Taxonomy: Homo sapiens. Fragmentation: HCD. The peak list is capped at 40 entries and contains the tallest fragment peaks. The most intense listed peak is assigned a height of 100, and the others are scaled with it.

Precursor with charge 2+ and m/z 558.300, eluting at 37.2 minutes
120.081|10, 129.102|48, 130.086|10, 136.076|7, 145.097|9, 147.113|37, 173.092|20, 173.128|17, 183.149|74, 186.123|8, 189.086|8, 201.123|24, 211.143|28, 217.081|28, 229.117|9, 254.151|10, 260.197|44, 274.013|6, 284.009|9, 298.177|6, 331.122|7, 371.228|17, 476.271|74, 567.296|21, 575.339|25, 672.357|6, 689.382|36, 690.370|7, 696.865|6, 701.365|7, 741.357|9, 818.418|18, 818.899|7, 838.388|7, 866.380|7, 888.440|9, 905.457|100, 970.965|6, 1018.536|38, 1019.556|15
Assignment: PLSENVSELK
ID confidence: 0.99
PTMs: none | Bonds covered: 8 of 9 | Observed mass: 1114.585 Da | Order not fixed by the main ion series: S7-E8
Fragment assignments:
147.113,y(1)
260.197,y(2)
476.271,y(4)
575.339,y(5)
689.382,y(6)
818.418,y(7)
905.457,y(8)
1018.536,y(9)
211.143,b(2)
298.177,b(3)
129.102,y(1)-H2O
130.086,y(1)-NH3
371.228,y(3)-H2O
672.357,y(6)-NH3
838.388,b(8)-H2O
183.149,a(2)
173.128,int. LS-CO
189.086,int. SE-CO
201.123,int. LS
217.081,int. SE
331.122,int. SEN